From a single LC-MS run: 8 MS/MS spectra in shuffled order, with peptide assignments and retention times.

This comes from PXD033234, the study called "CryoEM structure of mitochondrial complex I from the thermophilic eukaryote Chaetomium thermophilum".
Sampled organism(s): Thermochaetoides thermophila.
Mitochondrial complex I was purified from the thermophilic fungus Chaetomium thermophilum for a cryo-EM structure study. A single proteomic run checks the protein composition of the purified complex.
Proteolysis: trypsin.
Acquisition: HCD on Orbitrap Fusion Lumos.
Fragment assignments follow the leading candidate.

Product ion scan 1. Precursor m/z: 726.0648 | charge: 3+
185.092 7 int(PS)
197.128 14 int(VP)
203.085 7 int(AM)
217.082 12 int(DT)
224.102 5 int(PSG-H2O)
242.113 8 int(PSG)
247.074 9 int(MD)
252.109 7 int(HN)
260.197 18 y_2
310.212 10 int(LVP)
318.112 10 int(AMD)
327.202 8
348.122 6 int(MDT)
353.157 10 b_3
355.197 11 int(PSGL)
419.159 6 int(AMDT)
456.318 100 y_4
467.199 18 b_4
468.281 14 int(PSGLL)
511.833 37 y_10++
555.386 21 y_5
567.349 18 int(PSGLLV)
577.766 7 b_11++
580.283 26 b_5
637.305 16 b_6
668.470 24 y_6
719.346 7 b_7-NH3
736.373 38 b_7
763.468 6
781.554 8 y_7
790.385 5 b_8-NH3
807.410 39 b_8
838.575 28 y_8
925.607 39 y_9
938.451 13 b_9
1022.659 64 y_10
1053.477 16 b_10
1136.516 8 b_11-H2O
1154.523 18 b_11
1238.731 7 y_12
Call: SQHNIGVAMDTPSGLLVPVIK (high, 99%)
Retention time: 44.7 min

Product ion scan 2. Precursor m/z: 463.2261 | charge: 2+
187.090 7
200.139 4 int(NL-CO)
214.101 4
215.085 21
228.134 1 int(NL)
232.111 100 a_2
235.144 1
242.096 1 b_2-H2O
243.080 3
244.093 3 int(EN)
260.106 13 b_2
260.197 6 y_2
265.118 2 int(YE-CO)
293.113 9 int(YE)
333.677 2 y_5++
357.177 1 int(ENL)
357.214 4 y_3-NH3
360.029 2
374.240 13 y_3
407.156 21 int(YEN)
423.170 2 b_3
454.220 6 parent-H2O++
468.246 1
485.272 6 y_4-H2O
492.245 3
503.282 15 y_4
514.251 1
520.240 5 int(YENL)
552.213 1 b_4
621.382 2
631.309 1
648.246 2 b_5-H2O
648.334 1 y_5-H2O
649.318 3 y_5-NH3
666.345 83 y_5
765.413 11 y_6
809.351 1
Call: C(cam)VYENLK (high, 99%)
Retention time: 26.5 min

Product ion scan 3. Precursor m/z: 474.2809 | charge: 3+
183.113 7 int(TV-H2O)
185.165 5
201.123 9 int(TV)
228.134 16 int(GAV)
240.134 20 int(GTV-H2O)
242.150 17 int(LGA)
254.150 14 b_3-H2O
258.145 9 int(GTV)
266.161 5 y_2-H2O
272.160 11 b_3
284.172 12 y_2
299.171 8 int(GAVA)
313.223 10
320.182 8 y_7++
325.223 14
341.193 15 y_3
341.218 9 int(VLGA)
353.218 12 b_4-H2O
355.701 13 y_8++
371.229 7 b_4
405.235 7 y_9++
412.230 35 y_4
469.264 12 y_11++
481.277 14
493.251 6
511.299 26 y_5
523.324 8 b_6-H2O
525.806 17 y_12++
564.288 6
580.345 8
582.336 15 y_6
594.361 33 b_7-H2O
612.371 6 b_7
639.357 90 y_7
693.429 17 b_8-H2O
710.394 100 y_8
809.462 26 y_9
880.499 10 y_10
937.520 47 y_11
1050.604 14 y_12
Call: LGTVLGAVAGAVAGHK (high, 99%)
Retention time: 39.7 min

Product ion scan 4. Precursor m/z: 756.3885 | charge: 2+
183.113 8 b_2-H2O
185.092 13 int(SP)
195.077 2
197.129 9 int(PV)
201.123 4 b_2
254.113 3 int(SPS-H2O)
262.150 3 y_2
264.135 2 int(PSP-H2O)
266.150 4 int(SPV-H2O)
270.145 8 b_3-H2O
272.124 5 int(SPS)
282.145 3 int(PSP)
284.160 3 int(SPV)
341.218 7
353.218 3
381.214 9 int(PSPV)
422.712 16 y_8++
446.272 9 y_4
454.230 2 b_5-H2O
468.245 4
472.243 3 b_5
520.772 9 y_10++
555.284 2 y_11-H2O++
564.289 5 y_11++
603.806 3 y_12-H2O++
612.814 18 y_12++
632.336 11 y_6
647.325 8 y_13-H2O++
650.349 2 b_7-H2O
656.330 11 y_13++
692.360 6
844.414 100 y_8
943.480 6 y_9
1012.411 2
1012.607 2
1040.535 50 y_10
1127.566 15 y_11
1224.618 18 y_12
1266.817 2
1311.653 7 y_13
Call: VTSPSPVPDADAISR (high, 99%)
Retention time: 33.0 min

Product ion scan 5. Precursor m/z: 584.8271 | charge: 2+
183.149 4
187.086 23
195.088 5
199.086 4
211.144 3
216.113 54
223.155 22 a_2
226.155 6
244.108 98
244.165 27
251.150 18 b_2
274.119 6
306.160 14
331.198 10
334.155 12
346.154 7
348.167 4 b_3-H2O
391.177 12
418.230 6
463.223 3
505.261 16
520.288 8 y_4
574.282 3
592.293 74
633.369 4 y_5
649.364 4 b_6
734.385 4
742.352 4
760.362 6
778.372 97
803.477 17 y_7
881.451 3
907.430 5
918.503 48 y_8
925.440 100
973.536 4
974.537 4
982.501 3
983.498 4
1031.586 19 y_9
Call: HLDGLLPFTR (high, 99%)
Further peaks fit a co-eluting peptide: GWFWSSSSPK [z=2] - b_2 244.108, y_2 244.165, y_3 331.198, b_3 391.177, y_4 418.230, y_5 505.261, y_6 592.293, y_7 778.372, y_8 925.440
Retention time: 40.9 min

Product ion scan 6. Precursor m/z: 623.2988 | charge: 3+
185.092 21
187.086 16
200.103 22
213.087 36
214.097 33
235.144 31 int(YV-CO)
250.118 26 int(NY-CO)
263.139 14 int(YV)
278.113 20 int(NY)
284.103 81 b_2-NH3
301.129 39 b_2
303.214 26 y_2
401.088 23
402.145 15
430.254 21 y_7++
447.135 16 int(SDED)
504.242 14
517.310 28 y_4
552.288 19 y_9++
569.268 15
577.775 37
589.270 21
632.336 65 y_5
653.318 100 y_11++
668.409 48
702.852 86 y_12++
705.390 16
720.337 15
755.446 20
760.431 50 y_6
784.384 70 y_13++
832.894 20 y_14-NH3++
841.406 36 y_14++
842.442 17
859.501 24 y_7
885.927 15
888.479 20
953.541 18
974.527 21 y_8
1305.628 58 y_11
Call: WNYVSDEDVKDVDRK (high, 99%)
Retention time: 29.5 min

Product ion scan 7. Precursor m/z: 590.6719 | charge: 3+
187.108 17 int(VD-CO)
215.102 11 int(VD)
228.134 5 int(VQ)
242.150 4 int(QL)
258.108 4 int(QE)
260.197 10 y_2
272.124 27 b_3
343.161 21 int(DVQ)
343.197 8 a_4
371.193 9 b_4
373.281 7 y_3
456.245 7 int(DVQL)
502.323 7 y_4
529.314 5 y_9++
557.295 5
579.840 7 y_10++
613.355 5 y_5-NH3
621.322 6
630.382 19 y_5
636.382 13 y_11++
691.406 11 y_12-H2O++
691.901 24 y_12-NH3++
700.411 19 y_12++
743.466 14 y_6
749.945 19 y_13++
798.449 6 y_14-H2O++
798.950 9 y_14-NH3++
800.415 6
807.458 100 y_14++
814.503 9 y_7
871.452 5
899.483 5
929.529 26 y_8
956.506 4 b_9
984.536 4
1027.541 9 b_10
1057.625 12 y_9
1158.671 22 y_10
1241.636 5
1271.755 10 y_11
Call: GVDVQLTKDAIQELIK (high, 99%)
Retention time: 45.3 min

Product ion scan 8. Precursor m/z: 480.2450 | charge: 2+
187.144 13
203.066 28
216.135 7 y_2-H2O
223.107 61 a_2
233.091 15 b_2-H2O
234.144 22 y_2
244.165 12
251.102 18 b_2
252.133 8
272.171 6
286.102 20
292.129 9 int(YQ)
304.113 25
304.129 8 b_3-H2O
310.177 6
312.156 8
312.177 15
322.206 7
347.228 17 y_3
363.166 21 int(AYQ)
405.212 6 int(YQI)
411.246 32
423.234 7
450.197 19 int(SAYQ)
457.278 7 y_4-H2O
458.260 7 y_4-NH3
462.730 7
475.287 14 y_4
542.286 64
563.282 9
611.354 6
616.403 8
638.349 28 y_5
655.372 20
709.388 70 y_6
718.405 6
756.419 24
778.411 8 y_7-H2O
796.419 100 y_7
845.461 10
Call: YSAYQISK (high, 99%)
Retention time: 26.3 min